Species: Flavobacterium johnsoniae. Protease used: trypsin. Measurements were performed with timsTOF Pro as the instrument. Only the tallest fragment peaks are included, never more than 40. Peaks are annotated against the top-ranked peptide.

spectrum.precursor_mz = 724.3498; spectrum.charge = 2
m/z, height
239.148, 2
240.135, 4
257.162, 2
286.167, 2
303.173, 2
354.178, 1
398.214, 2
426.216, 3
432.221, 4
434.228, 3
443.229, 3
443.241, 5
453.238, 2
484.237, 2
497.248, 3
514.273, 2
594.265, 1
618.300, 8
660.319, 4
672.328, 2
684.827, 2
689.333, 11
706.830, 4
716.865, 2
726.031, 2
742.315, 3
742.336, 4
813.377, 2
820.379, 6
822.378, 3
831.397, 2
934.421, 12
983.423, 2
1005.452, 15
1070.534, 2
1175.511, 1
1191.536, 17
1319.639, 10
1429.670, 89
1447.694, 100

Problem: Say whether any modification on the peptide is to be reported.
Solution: No reportable modification.

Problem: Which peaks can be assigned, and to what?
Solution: y2 +QR = 303.173, y3 +E = 432.221, y4 +W = 618.300, y5 +A = 689.333, y6 +M = 820.379, y7 +N = 934.421, y8 +A = 1005.452, y9 +W = 1191.536, y10 +K = 1319.639, y10(2+) = 660.319, b2 +QK = 257.162, b3 +W = 443.241, b4 +A = 514.273, b2-H2O = 239.148, b2-NH3 = 240.135, b3-NH3 = 426.216, b4-NH3 = 497.248, b6-NH3 = 742.336, b7-NH3 = 813.377, parent = 1447.694

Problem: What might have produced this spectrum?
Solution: QKWANMAWEQR
Est. probability: 0.99
Other candidates: none found

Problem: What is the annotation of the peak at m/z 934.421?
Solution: For m/z 934.421, the assignment is y7: the last 7 residues (NMAWEQR), charge 1+.